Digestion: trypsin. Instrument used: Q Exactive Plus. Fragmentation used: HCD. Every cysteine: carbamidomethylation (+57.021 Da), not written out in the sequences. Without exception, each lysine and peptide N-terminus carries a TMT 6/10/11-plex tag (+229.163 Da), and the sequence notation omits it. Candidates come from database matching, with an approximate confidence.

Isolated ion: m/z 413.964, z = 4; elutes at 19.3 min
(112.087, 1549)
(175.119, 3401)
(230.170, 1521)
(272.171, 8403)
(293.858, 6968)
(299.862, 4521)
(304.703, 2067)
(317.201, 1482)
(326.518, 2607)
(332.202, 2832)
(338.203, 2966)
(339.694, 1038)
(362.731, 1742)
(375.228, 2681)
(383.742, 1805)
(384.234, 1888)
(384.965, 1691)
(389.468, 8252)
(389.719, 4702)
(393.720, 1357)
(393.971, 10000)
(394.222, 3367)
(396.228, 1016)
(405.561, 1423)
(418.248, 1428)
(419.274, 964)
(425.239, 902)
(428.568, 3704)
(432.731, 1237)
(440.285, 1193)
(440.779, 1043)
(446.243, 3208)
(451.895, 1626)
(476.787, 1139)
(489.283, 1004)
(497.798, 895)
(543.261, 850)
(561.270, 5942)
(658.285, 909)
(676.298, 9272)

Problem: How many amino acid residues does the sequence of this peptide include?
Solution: 11 residues.

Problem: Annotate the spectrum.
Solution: 175.119 y1 +R | 272.171 y2 +P | 432.731 y6^2 | 326.518 y7^3 +I | 317.201 b1 +S | 446.243 b2 +E | 561.270 b3 +D | 676.298 b4 +D | 405.561 b8^3 | 383.742 y6-H3PO4^2 | 440.285 y7-H3PO4^2 | 497.798 y8-H3PO4^2 | 543.261 b3-H2O | 658.285 b4-H2O | 418.248 a2 | 389.468 p-H3PO4^4 | 112.087 immonium R-NH3 | 230.170 cleaved tag | 389.719 p-H3PO4^4 isotope

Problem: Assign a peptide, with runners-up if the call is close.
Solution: SEDDILRRS(ph)PR (prob. 99%)

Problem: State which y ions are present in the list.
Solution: y1, y2, y6 and y7.

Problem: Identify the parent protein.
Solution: Calnexin (canx, F1QKS4), residues 583 to 593.

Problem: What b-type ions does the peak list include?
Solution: b1, b2, b3, b4 and b8.

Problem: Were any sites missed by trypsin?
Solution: 2 missed: after R7 and R8.